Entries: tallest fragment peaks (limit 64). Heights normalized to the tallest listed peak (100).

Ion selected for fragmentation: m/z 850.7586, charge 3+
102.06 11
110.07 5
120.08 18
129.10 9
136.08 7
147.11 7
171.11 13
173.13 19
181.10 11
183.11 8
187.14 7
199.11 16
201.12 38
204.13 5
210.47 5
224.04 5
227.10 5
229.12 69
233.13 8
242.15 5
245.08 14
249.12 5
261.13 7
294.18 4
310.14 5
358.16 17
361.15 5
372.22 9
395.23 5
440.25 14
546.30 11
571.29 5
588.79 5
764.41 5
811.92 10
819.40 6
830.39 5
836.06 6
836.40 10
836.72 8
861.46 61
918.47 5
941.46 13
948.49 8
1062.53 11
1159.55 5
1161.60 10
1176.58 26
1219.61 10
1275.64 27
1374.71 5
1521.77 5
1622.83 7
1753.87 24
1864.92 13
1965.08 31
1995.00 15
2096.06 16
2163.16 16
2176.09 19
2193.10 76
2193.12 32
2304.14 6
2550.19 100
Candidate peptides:
- IDEPTLQMTFVVNNSPFAGREGK (confidence 99%)
Molecular formula: C112H176N30O36S
Calculated monoisotopic mass: 2549.2584 Da
Error: -1.7 ppm
Intensity explained: 61%
Order not shown by the fragments: I1-D2, F17-A18, G19-E21
Assigned peaks: imm E (102.06), imm F (120.08), y1-H2O+ (129.10), y1+ (147.11), internal PT-CO (171.11), internal PT-H2O (181.10), internal PT (199.11), a2+ (201.12), y2+ (204.13), internal EP (227.10), b2+ (229.12), internal LQ (242.15), internal DE (245.08), internal TF (249.12), b3+ (358.16), internal PTLQ (440.25), y5+ (546.30), y11++ (588.79), y7+ (764.41), y15++ (811.92), y8+ (861.46), y17++ (941.46), y9+ (948.49), y10+ (1062.53), b10-NH3+ (1159.55), y21++ (1161.60), b10+ (1176.58), b11+ (1275.64), b12+ (1374.71), y14+ (1521.77), y15+ (1622.83), y16+ (1753.87), y17-NH3+ (1864.92), y18+ (1995.00), y19+ (2096.06), y20-NH3+ (2176.09), y20+ (2193.12), y21-H2O+ (2304.14)

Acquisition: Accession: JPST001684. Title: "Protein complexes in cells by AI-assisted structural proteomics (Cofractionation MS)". The sample under study is from Bacillus subtilis subsp. subtilis str. 168. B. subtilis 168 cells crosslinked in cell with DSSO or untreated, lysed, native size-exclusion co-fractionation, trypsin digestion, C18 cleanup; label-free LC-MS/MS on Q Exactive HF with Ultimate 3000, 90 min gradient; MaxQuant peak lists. Recorded for this sample: strain: 168. Digestion of the proteins employed trypsin.